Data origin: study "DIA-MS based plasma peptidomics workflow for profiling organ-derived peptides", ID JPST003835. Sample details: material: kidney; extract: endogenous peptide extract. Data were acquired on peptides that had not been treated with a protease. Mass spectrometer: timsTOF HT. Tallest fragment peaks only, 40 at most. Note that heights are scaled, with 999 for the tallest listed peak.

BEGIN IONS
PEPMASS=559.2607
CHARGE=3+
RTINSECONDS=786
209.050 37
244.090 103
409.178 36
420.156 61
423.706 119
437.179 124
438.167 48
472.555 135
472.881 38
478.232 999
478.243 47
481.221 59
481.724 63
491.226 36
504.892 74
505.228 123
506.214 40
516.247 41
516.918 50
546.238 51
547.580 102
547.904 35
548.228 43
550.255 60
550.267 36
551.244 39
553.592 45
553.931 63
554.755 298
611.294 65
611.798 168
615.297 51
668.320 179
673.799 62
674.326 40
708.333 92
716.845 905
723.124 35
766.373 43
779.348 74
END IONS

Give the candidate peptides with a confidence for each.
ENPNLFDDRENKGQ, very high

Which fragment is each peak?
y(7)^2+ = 423.71, y(8)^2+ = 481.22, y(9)^2+ = 554.76, y(10)^2+ = 611.29, y(11)^2+ = 668.32, y(12)^2+ = 716.85, y(12)^3+ = 478.23, y(13)^3+ = 516.25, b(2) = 244.09, b(9)^2+ = 551.24, y(9)-17^2+ = 546.24, y(12)-17^2+ = 708.33, b(4)-18 = 437.18, b(4)-17 = 438.17, b(5)-18 = 550.27, parent-17^3+ = 553.59, y(8)^2+ 13C = 481.72, parent-17^3+ 13C = 553.93